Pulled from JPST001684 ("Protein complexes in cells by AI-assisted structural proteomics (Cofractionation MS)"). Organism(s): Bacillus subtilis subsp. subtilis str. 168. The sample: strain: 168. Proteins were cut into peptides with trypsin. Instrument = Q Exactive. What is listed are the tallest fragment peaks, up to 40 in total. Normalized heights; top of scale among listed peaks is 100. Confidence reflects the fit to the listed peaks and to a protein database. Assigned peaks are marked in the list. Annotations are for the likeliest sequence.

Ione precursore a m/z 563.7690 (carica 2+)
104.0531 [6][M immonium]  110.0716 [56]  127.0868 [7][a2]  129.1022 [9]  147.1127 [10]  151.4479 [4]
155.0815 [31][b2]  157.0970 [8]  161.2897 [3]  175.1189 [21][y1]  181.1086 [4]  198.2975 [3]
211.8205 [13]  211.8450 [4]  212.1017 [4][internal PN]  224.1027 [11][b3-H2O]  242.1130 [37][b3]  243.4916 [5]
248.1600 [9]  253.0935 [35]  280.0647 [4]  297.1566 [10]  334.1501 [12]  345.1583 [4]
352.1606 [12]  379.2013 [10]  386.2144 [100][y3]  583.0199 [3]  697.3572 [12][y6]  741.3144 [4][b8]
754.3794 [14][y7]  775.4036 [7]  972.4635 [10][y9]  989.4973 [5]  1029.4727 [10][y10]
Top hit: PGSMGPVDPNR
Confidence: 99%
Precursor mass error: -0.2 ppm
Intensity explained: 53%
Cleavages seen: 7 of 10
Protein's organism: Bacillus subtilis
Neutral mass: 1125.523 Da